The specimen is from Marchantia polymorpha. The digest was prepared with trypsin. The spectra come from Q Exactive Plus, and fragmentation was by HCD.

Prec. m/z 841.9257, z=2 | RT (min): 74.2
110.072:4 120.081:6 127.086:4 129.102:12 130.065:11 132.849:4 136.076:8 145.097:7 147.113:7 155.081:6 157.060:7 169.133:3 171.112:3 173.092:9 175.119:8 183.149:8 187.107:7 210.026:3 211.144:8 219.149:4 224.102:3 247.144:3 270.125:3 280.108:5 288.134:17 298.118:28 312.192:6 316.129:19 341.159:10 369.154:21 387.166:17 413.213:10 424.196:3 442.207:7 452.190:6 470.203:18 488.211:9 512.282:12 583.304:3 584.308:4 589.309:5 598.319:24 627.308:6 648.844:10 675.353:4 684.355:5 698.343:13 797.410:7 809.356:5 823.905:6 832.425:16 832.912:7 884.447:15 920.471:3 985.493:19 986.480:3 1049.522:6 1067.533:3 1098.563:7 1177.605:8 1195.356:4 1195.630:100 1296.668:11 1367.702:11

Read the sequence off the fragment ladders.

The uncharged mass of the precursor at m/z 841.9257 (2+) is 1681.837 Da.

Here is the y series, read from the C-terminus and starting from water plus a proton (19.018):
y1 147.113: +128.095 = K
y3 413.213: +266.100 = perhaps E + H (order unknown)
y4 512.282: +99.069 = V
y5 627.308: +115.026 = D
y7 797.410: +170.102 = perhaps A + V, or G + L/I (order unknown)
y8 884.447: +87.037 = S
y10 1098.563: +214.116 = perhaps L/I + T (order unknown)
y11 1195.630: +97.067 = P
y12 1296.668: +101.038 = T
y13 1367.702: +71.034 = A
Gap from the last y ion to MH+: 315.14 = an unassigned stretch

b series read N-terminus first; origin at a proton (1.007):
b2 316.129: +315.122 = perhaps E + W (order unknown)
b3 387.166: +71.037 = A
b4 488.211: +101.045 = T
b6 698.343: +210.132 = perhaps L/I + P (order unknown)
b? 985.493: +287.150 = perhaps M + R (order unknown)

Given the precursor mass, the b ion at 698.343 and the y ion at 1098.563 break bonds that are 113.05 apart: L/I
Given the precursor mass, the b ion at 698.343 and the y ion at 884.447 break bonds that are 101.06 apart: T
Given the precursor mass, the b ion at 985.493 and the y ion at 797.410 break bonds that are 99.05 apart: V
Given the precursor mass, the b ion at 985.493 and the y ion at 627.308 break bonds that are 71.05 apart: A

Result: [gap 315.122]ATPLTSVADV[gap 266.100]K, incomplete where a mass is shown. Mass does not tell L from I, so L stands for either.

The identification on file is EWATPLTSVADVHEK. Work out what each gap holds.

- EW: calculated 315.122, observed 315.122
- HE: calculated 266.102, observed 266.100
Peptide mass: 1681.831 Da (calculated).

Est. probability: 0.99
Ion assignments:
110.07: imm H
129.10: y1-H2O
145.10: int(AT-CO)
147.11: y1
155.08: int(AT-H2O)
171.11: int(VA)
173.09: int(AT)
183.15: int(PL-CO)
187.11: int(SV)
211.14: int(PL)
288.13: a2
298.12: b2-H2O
312.19: int(TPL)
316.13: b2
369.15: b3-H2O
387.17: b3
413.21: y3
470.20: b4-H2O
488.21: b4
512.28: y4
589.31: y11-H2O 2+
598.32: y11 2+
627.31: y5
648.84: y12 2+
675.35: y13-H2O 2+
684.36: y13 2+
698.34: b6
797.41: y7
832.91: parent-H2O 2+
884.45: y8
985.49: b9
1098.56: y10
1177.61: y11-H2O
1195.63: y11
1296.67: y12
1367.70: y13